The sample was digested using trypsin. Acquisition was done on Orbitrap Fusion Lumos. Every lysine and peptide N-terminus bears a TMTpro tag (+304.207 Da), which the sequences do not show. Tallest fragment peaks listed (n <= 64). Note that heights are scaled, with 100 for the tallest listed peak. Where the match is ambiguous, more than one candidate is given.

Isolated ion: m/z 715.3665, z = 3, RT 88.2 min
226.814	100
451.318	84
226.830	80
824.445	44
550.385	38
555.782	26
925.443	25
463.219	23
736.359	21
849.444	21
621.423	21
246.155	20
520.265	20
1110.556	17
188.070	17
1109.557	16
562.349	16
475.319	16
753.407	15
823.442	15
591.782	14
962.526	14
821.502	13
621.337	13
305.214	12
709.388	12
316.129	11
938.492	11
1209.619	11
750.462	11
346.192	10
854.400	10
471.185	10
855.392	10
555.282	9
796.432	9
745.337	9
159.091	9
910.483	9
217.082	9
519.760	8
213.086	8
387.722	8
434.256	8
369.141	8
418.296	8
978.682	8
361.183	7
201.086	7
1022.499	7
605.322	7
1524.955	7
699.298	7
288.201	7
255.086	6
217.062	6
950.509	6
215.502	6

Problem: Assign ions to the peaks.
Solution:
  246.16 y2 +AR
  361.18 y3 +D
  621.34 y5 +IF
  736.36 y6 +D
  849.44 y7 +L
  962.53 y8 +L
  475.32 b2 +VA
  562.35 b3 +S
  709.39 b4 +M(+15.99)
  305.21 whole tag

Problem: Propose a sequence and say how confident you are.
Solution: VASM(+15.99)SEQELLDIFDAR (almost certain)

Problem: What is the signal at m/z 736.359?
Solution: The ion y6 gives the peak at m/z 736.359; it corresponds to the last 6 residues (DIFDAR), charge 1+.

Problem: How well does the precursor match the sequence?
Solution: The theoretical m/z is 715.3670, which gives an error of -0.7 ppm.

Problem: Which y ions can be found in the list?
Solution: y2, y3, y5, y6, y7 and y8.